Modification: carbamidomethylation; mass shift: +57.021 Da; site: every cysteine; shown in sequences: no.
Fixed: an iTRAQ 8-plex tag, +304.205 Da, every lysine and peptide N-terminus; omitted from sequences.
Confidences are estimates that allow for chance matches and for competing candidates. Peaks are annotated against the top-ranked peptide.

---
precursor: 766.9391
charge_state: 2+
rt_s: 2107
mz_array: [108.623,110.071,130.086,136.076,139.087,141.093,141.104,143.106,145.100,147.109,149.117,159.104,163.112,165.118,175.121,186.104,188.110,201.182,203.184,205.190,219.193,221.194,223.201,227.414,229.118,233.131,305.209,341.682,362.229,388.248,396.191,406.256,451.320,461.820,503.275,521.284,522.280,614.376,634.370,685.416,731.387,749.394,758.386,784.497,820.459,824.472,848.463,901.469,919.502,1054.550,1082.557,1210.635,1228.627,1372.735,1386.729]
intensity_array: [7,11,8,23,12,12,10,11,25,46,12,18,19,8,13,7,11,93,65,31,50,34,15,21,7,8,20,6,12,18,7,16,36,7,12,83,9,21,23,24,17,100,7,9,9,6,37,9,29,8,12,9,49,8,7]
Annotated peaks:
y1 +K 451.320
y2 +Y 614.376
y3 +A 685.416
y4 +V 784.497
b1 +T 406.256
b2 +D 521.284
b3 +L 634.370
b4 +D 749.394
b5 +V 848.463
b6 +A 919.502
b7 +Y 1082.557
b2-H2O 503.275
b4-H2O 731.387
imm(Y) 136.076
cleaved tag 305.209
Candidate: TDLDVAYK (confident)
Modifications: only the fixed ones; Chemical formula: C55[13C]14H113N15[15N]2O21; Calculated mass: 1531.8707 Da; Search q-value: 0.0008; Neutral mass: 1531.864 Da; Order not shown by the fragments: none

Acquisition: This one is from Capra hircus. Sample details: strain: Anhui white goat; material: ovary; itraq mix: prepubertal and pubertal ovaries. The proteins underwent trypsin digestion. Measurements were performed with Q Exactive HF as the instrument.